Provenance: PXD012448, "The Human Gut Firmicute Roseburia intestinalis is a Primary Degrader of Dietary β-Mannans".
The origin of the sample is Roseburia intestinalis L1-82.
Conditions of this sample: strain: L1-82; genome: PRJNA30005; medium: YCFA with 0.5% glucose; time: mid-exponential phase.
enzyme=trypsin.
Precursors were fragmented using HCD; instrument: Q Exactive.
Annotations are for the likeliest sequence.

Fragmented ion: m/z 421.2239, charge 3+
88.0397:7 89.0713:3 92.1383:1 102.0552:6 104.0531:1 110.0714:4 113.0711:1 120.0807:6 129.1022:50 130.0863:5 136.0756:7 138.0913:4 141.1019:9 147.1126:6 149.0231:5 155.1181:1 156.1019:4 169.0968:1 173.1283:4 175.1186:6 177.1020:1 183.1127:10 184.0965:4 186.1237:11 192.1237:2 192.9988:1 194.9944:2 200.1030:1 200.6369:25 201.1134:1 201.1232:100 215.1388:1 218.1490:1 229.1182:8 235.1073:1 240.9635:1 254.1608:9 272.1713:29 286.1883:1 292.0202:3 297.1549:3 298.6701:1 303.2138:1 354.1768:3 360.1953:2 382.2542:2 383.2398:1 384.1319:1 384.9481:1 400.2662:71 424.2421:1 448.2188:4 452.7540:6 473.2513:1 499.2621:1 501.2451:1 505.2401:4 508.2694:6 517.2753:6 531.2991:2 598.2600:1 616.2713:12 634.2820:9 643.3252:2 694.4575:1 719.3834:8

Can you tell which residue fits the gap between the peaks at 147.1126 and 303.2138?
With a residue mass of 156.1011, arginine (R) matches the gap of 156.1012.

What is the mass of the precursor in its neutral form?
1260.650 Da, the result of (m/z minus 1.00728) times 3.

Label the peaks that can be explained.
a1 (88.0397), immonium E (102.0552), immonium F (120.0807), y1-18 (129.1022), y1-17 (130.0863), y1 (147.1126), int(GK) (186.1237), y3-17(2+) (192.1237), y3(2+) (200.6369), a2 (201.1232), b2 (229.1182), int(PR) (254.1608), y2-17 (286.1883), y2 (303.2138), y6(2+) (360.1953), y3-18 (382.2542), y3-17 (383.2398), y3 (400.2662), y7(2+) (424.2421), int(KGFD) (448.2188), y8(2+) (452.7540), y9-18(2+) (508.2694), y9(2+) (517.2753), y6 (719.3834)

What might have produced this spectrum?
#1 DLEGKGFDPRK [very high, 99%]

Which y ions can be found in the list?
y1, y2, y3, y6, y7, y8 and y9.